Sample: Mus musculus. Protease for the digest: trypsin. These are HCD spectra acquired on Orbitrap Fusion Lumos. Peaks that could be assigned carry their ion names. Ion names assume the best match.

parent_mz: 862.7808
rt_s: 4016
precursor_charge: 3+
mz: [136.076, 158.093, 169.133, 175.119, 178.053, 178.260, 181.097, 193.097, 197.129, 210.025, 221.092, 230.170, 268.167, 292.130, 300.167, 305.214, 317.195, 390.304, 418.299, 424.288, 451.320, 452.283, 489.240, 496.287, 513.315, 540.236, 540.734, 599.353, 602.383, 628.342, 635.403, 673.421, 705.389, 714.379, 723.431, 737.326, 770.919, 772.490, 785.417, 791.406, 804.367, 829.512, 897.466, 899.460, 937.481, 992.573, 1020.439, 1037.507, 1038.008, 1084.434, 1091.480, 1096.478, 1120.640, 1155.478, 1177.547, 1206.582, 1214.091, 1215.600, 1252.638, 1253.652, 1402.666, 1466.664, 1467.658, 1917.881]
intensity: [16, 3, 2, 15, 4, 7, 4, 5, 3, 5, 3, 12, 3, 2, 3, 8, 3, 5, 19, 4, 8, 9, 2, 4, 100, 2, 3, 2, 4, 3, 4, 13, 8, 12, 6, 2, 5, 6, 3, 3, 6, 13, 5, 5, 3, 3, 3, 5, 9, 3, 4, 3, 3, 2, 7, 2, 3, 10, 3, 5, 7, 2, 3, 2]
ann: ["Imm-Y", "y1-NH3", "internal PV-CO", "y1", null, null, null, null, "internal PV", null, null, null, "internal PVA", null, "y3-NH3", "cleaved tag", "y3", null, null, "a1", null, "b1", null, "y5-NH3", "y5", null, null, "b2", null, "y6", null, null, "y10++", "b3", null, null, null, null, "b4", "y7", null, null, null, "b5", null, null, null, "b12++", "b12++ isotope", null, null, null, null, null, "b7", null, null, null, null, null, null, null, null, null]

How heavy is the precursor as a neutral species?
The expression (m/z − 1.00728) × 3 evaluates to 2585.321 Da.

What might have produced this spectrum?
(+304.21)-FFDANYDGK(+304.21)EYDPVAAR
Posterior probability: 0.99
Other contenders: n/a
Probably mixed in: (+304.21)-IPSAVGYQPTLATDMGTM(+15.99)QER/3 at m/z 862.77, with b3 602.383, b4 673.421, y6 737.326, b5 772.490, b6 829.512, b7 992.573, y9 1084.434, b8 1120.640, y10 1155.478, y13 1466.664